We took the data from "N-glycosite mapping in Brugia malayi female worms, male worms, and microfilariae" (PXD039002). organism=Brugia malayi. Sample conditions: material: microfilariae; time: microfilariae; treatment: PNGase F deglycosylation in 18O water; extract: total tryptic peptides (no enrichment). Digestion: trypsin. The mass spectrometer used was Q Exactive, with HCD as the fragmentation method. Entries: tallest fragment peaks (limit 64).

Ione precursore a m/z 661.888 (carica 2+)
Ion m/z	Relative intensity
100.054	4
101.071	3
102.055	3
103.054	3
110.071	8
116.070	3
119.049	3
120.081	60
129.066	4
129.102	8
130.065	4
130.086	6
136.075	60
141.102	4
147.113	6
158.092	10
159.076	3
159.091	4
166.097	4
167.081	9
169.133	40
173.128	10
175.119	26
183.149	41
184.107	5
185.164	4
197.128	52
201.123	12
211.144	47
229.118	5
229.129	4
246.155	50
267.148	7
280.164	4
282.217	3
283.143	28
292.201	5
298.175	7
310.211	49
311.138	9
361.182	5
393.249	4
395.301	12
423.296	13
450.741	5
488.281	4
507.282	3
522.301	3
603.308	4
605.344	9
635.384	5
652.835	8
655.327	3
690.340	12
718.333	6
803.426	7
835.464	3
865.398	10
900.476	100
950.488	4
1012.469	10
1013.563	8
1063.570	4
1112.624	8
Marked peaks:
Imm-E: 102.055
y1-NH3: 158.092
internal PV-CO: 169.133
internal IS-CO: 173.128
y1: 175.119
a2: 183.149
internal PV: 197.128
internal IS: 201.123
b2: 211.144
y2-NH3: 229.129
y2: 246.155
internal PIS-H2O: 280.164
a3: 282.217
b3-H2O: 292.201
internal PIS: 298.175
b3: 310.211
y3: 361.182
a4: 395.301
b4: 423.296
y8++: 450.741
y9++: 507.282
y5: 603.308
y11++: 605.344
internal PISLED: 655.327
y6: 690.340
y7: 803.426
y8: 900.476
y9: 1013.563
y10: 1112.624
Possible sequences: {"IPVIPISLEDAR": "99%"}
Modifications: none; Theoretical neutral mass: 1321.7606 Da; Matched intensity: 64%; Bond coverage: 10 of 11; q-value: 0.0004; Organism: Brugia malayi